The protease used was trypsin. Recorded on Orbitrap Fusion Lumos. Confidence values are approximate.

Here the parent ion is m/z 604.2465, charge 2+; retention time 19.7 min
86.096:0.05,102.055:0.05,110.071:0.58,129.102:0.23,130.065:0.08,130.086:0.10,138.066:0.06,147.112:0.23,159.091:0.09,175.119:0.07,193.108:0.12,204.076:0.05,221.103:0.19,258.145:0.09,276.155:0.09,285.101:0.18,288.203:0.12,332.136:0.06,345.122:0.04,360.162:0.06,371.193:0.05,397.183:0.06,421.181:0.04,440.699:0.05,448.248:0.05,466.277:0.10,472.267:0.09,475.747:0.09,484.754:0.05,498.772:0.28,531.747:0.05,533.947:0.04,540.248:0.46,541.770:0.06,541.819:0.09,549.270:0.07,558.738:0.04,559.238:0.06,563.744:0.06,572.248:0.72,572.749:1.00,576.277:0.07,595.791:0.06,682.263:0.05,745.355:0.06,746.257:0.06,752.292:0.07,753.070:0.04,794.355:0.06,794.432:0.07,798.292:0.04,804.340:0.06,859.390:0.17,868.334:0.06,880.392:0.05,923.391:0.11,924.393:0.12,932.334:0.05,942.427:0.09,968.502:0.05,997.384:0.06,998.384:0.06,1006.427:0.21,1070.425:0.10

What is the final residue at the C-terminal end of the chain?
K, that is, lysine.

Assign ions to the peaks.
102.06 immonium E | 110.07 immonium H | 129.10 y(1)-H2O | 130.09 y(1)-NH3 | 147.11 y(1) | 159.09 immonium W | 221.10 b(2)-CH4SO | 258.15 y(2)-H2O | 276.16 y(2) | 285.10 b(2) | 345.12 b(6)++ | 421.18 b(4)-CH4SO | 572.25 precursor-CH4SO++ | 572.75 precursor-CH4SO++ iso1 | 576.28 y(5) | 682.26 b(7)-CH4SO | 746.26 b(7) | 794.36 y(7) | 859.39 y(8)-CH4SO | 868.33 b(8)-CH4SO | 923.39 y(8) | 924.39 y(8) iso1 | 932.33 b(8) | 997.38 b(9)-CH4SO | 998.38 b(9)-CH4SO iso1 | 1006.43 y(9)-CH4SO | 1070.43 y(9)

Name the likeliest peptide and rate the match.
{"HM[Oxidation]EAM[Oxidation]GGWEK": "99%"}